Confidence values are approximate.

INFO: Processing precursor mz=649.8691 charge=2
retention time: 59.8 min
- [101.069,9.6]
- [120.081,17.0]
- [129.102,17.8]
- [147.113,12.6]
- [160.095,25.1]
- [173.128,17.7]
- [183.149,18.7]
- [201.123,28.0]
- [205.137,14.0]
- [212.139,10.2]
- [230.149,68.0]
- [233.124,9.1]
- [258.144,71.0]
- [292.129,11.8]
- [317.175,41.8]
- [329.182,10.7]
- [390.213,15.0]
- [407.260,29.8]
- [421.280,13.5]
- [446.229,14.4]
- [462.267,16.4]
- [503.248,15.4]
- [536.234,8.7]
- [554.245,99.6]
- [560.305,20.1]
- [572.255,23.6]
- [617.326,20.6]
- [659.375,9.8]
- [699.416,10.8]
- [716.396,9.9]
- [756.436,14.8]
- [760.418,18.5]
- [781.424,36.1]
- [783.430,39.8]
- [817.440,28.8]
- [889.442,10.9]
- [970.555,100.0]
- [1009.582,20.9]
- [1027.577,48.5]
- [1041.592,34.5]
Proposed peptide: [Carbamidomethyl]-SLAPLTVGVQEK
Posterior probability: 70%
Next best: another sequence or form - 30%
Measured neutral mass: 1297.724 Da
Peak labels: imm. Q 101.07, y1-H2O 129.10, y1 147.11, a2 230.15, b2 258.14, b3 329.18, y5 560.31, y6 659.38, y7 760.42, y9 970.56, y10 1041.59

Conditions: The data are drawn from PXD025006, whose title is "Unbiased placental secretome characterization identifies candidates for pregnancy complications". This sample is of Mus musculus origin. Cleaved with trypsin. MS/MS acquired on Q Exactive.